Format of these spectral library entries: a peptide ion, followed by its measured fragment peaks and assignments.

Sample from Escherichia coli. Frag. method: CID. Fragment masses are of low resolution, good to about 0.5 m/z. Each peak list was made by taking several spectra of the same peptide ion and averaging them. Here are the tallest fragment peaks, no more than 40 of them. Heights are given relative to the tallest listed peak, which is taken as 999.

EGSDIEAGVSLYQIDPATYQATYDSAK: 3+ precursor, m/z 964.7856
ion at 649.30, 239
ion at 658.30, 643 = y12^2
ion at 684.20, 276 = y6
ion at 715.90, 269 = y13^2
ion at 720.20, 184
ion at 732.00, 223 = b14^2
ion at 755.30, 260 = y7
ion at 836.50, 296 = y15^2
ion at 840.20, 219 = b9-18
ion at 858.20, 955 = b9
ion at 859.30, 195 = b9 iso1
ion at 883.30, 232 = y8
ion at 918.00, 346 = y16^2
ion at 918.30, 288
ion at 924.20, 164 = b18^2
ion at 943.00, 188
ion at 946.50, 226
ion at 947.40, 211
ion at 1009.10, 199 = y18-18^2
ion at 1018.10, 999 = y18^2
ion at 1018.60, 276
ion at 1046.40, 247 = y9
ion at 1058.20, 192
ion at 1095.60, 218
ion at 1096.10, 182 = y20^2 or b21-18^2
ion at 1104.90, 283 = b21^2
ion at 1131.40, 182
ion at 1132.00, 209 = y21^2
ion at 1147.40, 180 = y10
ion at 1151.30, 158
ion at 1195.90, 207 = y22^2
ion at 1221.40, 195 = b12
ion at 1315.50, 468 = y12
ion at 1316.50, 178 = y12 iso1
ion at 1349.30, 156
ion at 1430.50, 412 = y13
ion at 1431.60, 165 = y13 iso1
ion at 1462.30, 227
ion at 1577.40, 319
ion at 1578.50, 162
Chance of being right: 0.99

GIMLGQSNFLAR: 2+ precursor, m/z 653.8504
ion at 246.10, 104 = y2
ion at 257.10, 100
ion at 302.10, 155 = b3
ion at 359.30, 122 = y3
ion at 366.20, 94
ion at 394.30, 114
ion at 472.30, 98 = b5
ion at 503.40, 122 = y9^2
ion at 506.40, 128 = y4
ion at 509.20, 127
ion at 538.10, 195
ion at 546.40, 125
ion at 568.80, 453 = y10^2
ion at 571.30, 200
ion at 599.40, 127
ion at 600.30, 135 = b6
ion at 616.20, 105
ion at 620.20, 159 = y5
ion at 621.30, 94
ion at 622.30, 112
ion at 626.50, 94
ion at 700.50, 107
ion at 707.40, 389 = y6
ion at 813.60, 153
ion at 828.10, 93
ion at 835.40, 347 = y7
ion at 836.50, 103 = y7 iso1
ion at 860.00, 196
ion at 860.90, 94
ion at 874.50, 98
ion at 875.40, 100 = y8-17
ion at 879.50, 143
ion at 892.40, 999 = y8
ion at 893.50, 258 = y8 iso1
ion at 912.60, 127
ion at 1005.50, 237 = y9
ion at 1013.30, 272
ion at 1014.30, 143
ion at 1061.50, 126 = b10
ion at 1107.50, 155
Chance of being right: 0.99

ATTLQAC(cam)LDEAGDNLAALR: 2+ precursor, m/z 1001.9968
ion at 359.30, 204 = y3
ion at 430.20, 185 = y4
ion at 515.20, 162 = b5
ion at 657.40, 295 = y6
ion at 772.40, 198 = y7
ion at 829.40, 999 = y8
ion at 830.40, 201 = y8 iso1
ion at 859.60, 174
ion at 887.80, 284
ion at 900.40, 697 = y9
ion at 901.50, 187 = y9 iso1
ion at 927.20, 158
ion at 943.70, 160
ion at 974.40, 212 = b9
ion at 982.80, 158
ion at 983.80, 319
ion at 984.50, 200
ion at 1029.40, 347 = y10
ion at 1085.30, 135
ion at 1103.30, 183 = b10
ion at 1119.70, 314
ion at 1144.50, 629 = y11
ion at 1145.40, 207 = y11 iso1
ion at 1156.40, 188 = b11-18
ion at 1168.80, 152
ion at 1169.80, 165
ion at 1174.30, 255
ion at 1234.20, 229
ion at 1257.50, 330 = y12
ion at 1393.50, 140
ion at 1417.60, 515 = y13
ion at 1418.50, 219 = y13 iso1
ion at 1488.60, 575 = y14
ion at 1489.60, 272 = y14 iso1
ion at 1573.60, 195 = b15
ion at 1616.60, 146 = y15
ion at 1644.60, 255 = b16
ion at 1715.50, 142
ion at 1828.60, 253
ion at 1829.70, 176
Chance of being right: 0.99